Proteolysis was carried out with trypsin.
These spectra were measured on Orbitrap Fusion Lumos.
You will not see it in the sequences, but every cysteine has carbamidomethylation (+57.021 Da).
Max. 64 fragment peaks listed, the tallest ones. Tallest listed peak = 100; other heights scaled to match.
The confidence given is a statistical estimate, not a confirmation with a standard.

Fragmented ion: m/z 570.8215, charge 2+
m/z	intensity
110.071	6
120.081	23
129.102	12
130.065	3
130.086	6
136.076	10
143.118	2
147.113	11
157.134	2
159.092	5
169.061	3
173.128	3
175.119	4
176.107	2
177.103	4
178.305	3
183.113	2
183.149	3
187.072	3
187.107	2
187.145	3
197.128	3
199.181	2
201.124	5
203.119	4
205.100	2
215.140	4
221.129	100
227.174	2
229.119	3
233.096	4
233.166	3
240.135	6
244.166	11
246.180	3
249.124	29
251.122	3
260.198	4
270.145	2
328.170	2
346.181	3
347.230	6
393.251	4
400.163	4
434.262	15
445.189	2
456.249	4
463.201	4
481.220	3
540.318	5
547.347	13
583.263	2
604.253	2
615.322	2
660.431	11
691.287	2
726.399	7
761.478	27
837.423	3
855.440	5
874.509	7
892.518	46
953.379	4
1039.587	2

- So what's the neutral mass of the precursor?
  Take the m/z, subtract 1.00728, multiply what remains by 2, and you get 1139.628 Da.

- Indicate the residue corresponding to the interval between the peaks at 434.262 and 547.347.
  The spacing of 113.085 matches leucine or isoleucine (L/I), whose residue mass is 113.084.

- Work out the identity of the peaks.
  147.11 → y1
260.20 → y2
347.23 → y3
434.26 → y4
547.35 → y5
660.43 → y6
761.48 → y7
892.52 → y8
1039.59 → y9
249.12 → b2
129.10 → y1-H2O
130.09 → y1-NH3
874.51 → y8-H2O
463.20 → b4-H2O
221.13 → a2
173.13 → int LS-CO
183.11 → int LS-H2O
187.15 → int TI-CO
197.13 → int TI-H2O
199.18 → int IL-CO
201.12 → int LS
205.10 → int MT-CO
215.14 → int TI
227.17 → int IL
233.10 → int MT
328.17 → int MTI-H2O
346.18 → int MTI
120.08 → imm F

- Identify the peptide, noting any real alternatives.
  1. TFMTILSSLK (firm)

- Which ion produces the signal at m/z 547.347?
  m/z 547.347 corresponds to y5, i.e. the last 5 residues (LSSLK), charge 1+.

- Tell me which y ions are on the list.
  y1, y2, y3, y4, y5, y6, y7, y8 and y9.

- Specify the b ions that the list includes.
  b2.